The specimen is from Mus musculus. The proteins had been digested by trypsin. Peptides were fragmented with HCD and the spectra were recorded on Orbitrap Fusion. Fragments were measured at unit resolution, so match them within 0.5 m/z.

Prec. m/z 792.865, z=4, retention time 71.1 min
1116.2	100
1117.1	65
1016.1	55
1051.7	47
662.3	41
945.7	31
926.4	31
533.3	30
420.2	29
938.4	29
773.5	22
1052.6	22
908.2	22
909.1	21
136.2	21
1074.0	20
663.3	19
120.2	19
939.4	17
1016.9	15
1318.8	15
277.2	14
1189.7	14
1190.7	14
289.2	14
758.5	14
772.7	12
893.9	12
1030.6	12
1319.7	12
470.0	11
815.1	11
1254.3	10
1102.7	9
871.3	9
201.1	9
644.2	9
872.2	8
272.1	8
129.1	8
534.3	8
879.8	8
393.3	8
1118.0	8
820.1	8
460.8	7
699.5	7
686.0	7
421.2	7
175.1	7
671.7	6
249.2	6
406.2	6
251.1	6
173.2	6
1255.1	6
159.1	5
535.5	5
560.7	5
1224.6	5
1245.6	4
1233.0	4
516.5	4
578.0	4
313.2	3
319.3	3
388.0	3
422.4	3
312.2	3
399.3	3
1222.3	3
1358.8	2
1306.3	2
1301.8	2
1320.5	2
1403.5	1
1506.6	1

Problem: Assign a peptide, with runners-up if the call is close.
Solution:
- GDYGPPGREMDTARTPLSEAEFEEIMNR	very high

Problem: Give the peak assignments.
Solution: 175.1 y1 +R; 289.2 y2 +N; 420.2 y3 +M; 533.3 y4 +I; 662.3 y5 +E; 938.4 y7 +FE; 470.0 y7++; 893.9 y23+++; 926.4 y24+++ +P; 173.2 b2 +GD; 393.3 b4 +YG; 644.2 b7 +PPG; 908.2 b17++; 1016.1 b19++ +SE; 1051.7 b20++ +A; 1116.2 b21++ +E; 1189.7 b22++ +F; 1318.8 b24++ +EE; 272.1 y2-NH3; 773.5 y6-H2O; 1254.3 b23++ or y21-H2O++; 120.2 immonium F; 136.2 immonium Y; 421.2 y3 13C; 663.3 y5 13C; 939.4 y7 13C

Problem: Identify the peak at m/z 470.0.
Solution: That peak, m/z 470.0, is y7++: the last 7 residues (FEEIMNR), charge 2+.

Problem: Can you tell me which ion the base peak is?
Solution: The ion observed at m/z 1116.2 is b21++. It represents the first 21 residues (GDYGPPGREMDTARTPLSEAE), charge 2+.

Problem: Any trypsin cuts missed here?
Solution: 2, after R8 and R14.